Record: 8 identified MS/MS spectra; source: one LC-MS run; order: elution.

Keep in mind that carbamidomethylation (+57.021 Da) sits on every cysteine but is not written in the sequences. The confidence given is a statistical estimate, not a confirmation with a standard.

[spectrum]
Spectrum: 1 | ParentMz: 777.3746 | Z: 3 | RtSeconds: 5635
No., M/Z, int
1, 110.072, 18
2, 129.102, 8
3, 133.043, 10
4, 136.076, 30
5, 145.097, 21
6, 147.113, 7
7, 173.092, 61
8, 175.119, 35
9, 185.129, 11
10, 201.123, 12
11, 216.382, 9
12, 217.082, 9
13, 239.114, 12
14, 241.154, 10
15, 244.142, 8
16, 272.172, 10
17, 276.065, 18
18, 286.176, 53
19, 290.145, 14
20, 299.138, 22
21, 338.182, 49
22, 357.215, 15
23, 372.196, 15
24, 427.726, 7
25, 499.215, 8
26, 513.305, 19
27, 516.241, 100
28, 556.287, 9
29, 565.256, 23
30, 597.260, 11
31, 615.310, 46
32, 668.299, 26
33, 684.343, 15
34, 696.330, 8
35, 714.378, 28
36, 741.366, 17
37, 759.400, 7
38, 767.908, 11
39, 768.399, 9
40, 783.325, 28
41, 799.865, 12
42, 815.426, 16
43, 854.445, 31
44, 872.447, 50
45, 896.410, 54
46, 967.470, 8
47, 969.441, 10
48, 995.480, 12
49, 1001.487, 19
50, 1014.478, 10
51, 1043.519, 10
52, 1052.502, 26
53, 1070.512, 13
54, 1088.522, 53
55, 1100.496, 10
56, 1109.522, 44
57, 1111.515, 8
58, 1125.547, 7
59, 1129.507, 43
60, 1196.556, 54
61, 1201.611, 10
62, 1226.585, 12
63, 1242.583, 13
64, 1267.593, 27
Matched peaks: imm. C(cam) at 133.043, y1 at 175.119, internal IS at 201.123, internal SE at 217.082, b2 at 244.142, internal CD at 276.065, y2 at 290.145, b3 at 372.196, b9^2 at 427.726, y4-NH3 at 499.215, y4 at 516.241, b5 at 556.287, b11^2 at 565.256, y5 at 615.310, b7 at 684.343, y20^3 at 696.330, y6 at 714.378, b8 at 741.366, b16-H2O^2 at 799.865, y7 at 815.426, b9 at 854.445, y8 at 872.447, y9 at 1001.487, b10 at 1014.478, y10-H2O at 1070.512, y10 at 1088.522, b11 at 1129.507, y11 at 1201.611, b12 at 1242.583
First choice: SRQPSGAGLCDISEGTVVPEDR
Estimated confidence: confident, 99%
Modifications: only the fixed ones; Monoisotopic mass: 2329.0968 Da
Likely also present: TALASGGVLDASGDYR, charge 2, m/z 776.89; its peaks: b2 at 173.092, b3 at 286.176, y2 at 338.182, b4 at 357.215, y5 at 597.260, y6 at 668.299, y7 at 783.325, y8 at 896.410, y9 at 995.480, y10 at 1052.502, y11 at 1109.522, y12 at 1196.556, y13 at 1267.593

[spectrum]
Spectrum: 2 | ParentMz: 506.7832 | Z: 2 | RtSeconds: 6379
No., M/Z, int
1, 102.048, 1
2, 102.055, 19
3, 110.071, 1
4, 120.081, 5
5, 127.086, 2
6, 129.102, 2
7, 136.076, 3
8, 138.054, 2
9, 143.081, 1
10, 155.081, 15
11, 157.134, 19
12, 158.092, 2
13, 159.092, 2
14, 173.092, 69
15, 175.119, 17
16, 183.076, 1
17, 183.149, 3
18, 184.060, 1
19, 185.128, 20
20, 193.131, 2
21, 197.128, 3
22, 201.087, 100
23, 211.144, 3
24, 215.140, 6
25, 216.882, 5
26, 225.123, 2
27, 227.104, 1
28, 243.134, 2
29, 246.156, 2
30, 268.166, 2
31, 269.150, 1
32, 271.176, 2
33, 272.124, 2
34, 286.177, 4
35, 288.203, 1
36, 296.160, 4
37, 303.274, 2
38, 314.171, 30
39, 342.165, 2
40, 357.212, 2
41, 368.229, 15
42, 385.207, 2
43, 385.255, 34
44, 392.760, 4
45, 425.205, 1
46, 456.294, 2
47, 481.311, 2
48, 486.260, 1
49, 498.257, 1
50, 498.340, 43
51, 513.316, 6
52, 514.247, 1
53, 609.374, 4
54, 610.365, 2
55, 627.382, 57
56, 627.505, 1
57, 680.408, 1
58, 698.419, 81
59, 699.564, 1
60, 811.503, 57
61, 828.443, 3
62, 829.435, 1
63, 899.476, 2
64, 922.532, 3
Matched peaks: imm. E at 102.055, a2 at 157.134, y1-NH3 at 158.092, imm. W at 159.092, y1 at 175.119, b2 at 185.128, y2 at 246.156, a3 at 286.177, b3-H2O at 296.160, b3 at 314.171, y4 at 456.294, y5 at 513.316, y7 at 828.443, y8 at 899.476
First choice: LAEWGPLAR
Estimated confidence: confident, 99%
Modifications: none; Monoisotopic mass: 1011.5502 Da
Likely also present: AELAELPLR, charge 2, m/z 506.30; its peaks: b2 at 201.087, y2 at 288.203, b4 at 385.207, y3 at 385.255, y4 at 498.340, y5 at 627.382, y6 at 698.419, y7 at 811.503

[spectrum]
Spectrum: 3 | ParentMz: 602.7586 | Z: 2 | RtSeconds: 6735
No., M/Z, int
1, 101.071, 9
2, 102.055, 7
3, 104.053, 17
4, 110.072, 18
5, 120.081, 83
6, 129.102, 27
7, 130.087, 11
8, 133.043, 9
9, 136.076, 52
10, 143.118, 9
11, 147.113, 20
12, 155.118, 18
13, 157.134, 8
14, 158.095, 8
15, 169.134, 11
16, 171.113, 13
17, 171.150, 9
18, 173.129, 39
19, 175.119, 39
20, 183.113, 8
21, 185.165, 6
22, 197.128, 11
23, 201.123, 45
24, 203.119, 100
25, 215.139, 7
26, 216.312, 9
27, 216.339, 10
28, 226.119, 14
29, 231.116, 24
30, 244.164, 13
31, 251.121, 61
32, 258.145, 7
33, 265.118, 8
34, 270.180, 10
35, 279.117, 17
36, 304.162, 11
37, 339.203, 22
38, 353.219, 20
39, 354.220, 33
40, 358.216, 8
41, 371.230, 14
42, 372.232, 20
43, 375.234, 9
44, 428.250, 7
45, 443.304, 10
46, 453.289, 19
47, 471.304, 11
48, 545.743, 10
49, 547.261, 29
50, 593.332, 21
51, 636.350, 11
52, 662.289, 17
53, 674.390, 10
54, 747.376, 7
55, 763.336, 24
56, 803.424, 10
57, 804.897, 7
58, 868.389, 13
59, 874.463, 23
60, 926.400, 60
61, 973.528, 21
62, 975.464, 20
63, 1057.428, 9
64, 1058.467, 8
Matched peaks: imm. M at 104.053, imm. F at 120.081, imm. Y at 136.076, y1-NH3 at 158.095, y1 at 175.119, a2 at 251.121, b2 at 279.117, y4 at 547.261, y5 at 662.289, y6 at 763.336, y7 at 926.400
First choice: FMYTDWADR
Estimated confidence: confident, 99%
Modifications: none; Monoisotopic mass: 1203.5019 Da

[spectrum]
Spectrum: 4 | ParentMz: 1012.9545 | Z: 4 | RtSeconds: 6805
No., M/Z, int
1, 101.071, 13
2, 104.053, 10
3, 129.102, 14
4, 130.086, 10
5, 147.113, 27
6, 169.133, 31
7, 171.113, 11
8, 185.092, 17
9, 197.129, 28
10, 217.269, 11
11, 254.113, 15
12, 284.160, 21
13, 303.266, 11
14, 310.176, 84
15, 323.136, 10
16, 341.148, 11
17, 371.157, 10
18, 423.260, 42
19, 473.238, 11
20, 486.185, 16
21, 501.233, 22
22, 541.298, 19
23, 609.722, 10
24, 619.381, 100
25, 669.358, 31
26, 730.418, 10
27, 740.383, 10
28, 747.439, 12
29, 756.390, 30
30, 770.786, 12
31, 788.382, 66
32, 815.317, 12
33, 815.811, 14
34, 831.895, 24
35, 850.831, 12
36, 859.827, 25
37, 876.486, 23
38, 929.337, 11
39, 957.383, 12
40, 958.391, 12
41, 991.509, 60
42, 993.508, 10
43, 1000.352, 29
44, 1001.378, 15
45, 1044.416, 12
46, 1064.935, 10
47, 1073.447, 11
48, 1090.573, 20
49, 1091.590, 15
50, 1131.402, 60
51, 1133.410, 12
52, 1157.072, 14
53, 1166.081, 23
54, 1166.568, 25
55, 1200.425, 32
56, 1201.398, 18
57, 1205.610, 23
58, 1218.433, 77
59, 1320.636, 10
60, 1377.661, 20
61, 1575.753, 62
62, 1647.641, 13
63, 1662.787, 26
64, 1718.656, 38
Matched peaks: imm. Q at 101.071, imm. M at 104.053, y1-H2O at 129.102, y1-NH3 at 130.086, y1 at 147.113, internal PV-CO at 169.133, internal GL at 171.113, internal SP at 185.092, internal PV at 197.129, internal PVS at 284.160, y2 at 310.176, internal PTGD at 371.157, y3 at 423.260, internal PTGDD at 486.185, internal PSSSAA at 501.233, internal PVSSGL at 541.298, b11^2 at 609.722, y5 at 619.381, y6-NH3 at 730.418, y6 at 747.439, y14^2 at 788.382, b16-H2O^2 at 815.317, y15^2 at 831.895, b17-H2O^2 at 850.831, b17^2 at 859.827, y7 at 876.486, y8 at 991.509, b9 at 1000.352, b22^2 at 1073.447, y9 at 1090.573, b10 at 1131.402, y22-H2O^2 at 1157.072, y22^2 at 1166.081, b11-H2O at 1200.425, y10 at 1205.610, b11 at 1218.433, y11 at 1320.636, y12 at 1377.661, y14 at 1575.753, y15 at 1662.787, b17 at 1718.656
First choice: ICDGHGCEAMSPSSSAAPVSSGLQSPTGDDVDEQPVIYK
Estimated confidence: confident, 99%
Modifications: only the fixed ones; Monoisotopic mass: 4047.7772 Da

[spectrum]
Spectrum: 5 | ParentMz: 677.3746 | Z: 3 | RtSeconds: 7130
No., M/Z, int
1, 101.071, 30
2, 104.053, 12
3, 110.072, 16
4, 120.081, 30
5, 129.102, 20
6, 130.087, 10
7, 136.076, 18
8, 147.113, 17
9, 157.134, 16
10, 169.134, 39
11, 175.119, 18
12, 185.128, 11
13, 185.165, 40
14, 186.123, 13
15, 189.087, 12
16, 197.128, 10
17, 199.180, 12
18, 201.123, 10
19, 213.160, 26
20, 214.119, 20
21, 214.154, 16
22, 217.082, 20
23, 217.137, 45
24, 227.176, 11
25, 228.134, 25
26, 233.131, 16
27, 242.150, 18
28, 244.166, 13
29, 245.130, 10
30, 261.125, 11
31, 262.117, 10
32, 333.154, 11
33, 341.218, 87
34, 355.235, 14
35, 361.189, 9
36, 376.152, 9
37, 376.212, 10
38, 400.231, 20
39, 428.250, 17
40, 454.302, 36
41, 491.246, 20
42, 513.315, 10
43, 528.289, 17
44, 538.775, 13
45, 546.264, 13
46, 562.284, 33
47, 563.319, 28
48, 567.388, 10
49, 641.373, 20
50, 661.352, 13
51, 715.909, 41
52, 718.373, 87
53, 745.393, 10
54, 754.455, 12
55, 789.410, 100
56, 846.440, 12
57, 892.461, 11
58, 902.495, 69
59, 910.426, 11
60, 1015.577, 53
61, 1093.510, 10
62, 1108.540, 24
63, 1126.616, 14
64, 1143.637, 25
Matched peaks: imm. Q at 101.071, a2 at 157.134, y1 at 175.119, b2 at 185.128, a3 at 244.166, y3 at 400.231, y4 at 528.289, y5 at 641.373, y14^2 at 715.909, y6 at 754.455
First choice: AISEAGAPPGSAGPLLLQPQR
Estimated confidence: fairly confident, 90%
Modifications: none; Monoisotopic mass: 2029.0956 Da

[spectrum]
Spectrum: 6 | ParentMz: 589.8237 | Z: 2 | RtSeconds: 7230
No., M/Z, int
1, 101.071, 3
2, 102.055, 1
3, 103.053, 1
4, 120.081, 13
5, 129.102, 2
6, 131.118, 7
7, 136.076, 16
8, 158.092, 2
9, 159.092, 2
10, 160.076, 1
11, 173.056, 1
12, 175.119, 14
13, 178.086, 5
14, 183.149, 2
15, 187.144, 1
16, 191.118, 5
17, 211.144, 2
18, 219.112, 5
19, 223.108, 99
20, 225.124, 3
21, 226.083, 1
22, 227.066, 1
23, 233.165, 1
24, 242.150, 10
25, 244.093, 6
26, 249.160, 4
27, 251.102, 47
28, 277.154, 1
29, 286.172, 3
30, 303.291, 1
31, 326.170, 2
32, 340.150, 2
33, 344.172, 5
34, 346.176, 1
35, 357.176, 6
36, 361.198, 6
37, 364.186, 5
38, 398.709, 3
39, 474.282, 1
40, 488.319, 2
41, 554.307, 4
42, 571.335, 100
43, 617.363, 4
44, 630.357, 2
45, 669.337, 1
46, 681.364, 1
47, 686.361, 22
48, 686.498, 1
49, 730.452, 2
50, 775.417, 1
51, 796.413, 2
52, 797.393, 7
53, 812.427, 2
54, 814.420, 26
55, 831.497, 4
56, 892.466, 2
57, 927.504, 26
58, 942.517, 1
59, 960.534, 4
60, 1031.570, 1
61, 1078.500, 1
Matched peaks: imm. E at 102.055, imm. F at 120.081, y1-NH3 at 158.092, y1 at 175.119, a2 at 191.118, b2 at 219.112, y4 at 488.319, y5 at 617.363, y6 at 730.452, y7 at 831.497, y8-H2O at 942.517, y8 at 960.534, y9 at 1031.570
First choice: FAETIETVLR
Estimated confidence: fairly confident, 90%
Modifications: none; Monoisotopic mass: 1177.6343 Da

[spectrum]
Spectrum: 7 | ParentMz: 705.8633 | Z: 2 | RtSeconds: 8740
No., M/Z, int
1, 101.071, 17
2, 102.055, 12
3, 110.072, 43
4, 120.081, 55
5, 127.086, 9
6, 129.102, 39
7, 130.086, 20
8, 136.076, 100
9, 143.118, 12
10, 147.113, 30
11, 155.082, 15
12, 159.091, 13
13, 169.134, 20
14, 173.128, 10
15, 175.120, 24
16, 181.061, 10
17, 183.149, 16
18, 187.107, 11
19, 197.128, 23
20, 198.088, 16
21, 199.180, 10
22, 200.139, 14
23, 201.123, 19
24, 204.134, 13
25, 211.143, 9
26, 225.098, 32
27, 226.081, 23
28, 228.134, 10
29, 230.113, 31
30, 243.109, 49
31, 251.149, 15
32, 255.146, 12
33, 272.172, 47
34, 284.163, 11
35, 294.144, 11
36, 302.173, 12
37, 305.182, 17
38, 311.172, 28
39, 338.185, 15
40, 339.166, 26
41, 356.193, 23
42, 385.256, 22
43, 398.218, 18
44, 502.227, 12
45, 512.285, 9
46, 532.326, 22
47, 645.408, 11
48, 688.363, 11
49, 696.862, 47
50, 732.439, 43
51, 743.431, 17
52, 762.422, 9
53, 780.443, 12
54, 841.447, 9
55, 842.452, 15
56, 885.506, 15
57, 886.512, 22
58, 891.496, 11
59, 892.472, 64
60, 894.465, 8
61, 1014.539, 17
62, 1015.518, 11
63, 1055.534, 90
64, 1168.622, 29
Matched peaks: a1 at 101.071, imm. F at 120.081, imm. Y at 136.076, internal SL-CO at 173.128, y1 at 175.120, internal LP-CO at 183.149, internal NI-CO at 200.139, internal SL at 201.123, internal LP at 211.143, b2-H2O at 225.098, b2-NH3 at 226.081, internal NI at 228.134, b2 at 243.109, y2-NH3 at 255.146, y2 at 272.172, b3-H2O at 338.185, b3-NH3 at 339.166, b3 at 356.193, y3 at 385.256, b4-NH3 at 502.227, y4 at 532.326, y5 at 645.408, precursor-H2O^2 at 696.862, y6 at 732.439, y7 at 892.472, y8 at 1055.534, y9 at 1168.622
First choice: QNIYCSLFLPR
Estimated confidence: confident, 99%
Modifications: only the fixed ones; Monoisotopic mass: 1409.7126 Da

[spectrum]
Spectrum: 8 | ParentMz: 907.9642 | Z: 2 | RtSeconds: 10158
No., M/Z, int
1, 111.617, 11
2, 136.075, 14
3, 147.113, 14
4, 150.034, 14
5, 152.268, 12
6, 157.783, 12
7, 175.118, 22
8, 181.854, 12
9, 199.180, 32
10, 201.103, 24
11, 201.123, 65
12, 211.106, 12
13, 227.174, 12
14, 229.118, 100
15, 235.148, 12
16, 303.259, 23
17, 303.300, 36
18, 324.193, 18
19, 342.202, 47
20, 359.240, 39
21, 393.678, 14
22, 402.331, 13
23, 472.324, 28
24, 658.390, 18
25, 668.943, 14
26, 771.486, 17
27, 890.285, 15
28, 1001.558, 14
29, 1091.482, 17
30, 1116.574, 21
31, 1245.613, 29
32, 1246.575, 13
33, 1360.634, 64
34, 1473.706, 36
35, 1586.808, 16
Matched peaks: y1 at 175.118, internal LL-CO at 199.180, a2 at 201.123, b2-H2O at 211.106, internal LL at 227.174, b2 at 229.118, b3-H2O at 324.193, b3 at 342.202, y3 at 359.240, y4 at 472.324, y6 at 771.486, y9 at 1116.574, y10 at 1245.613, y11 at 1360.634, y12 at 1473.706, y13 at 1586.808
First choice: EVLLDEDDDLWIALR
Estimated confidence: confident, 99%
Modifications: none; Monoisotopic mass: 1813.9098 Da

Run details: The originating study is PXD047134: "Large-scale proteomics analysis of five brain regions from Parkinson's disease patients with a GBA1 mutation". The specimen is from Homo sapiens. Recorded for this sample: material: brain tissue; clinical group: idiopathic Parkinson's disease. The protein sample was treated with trypsin for digestion. For these measurements the instrument was Q Exactive HF and fragmentation was done by HCD.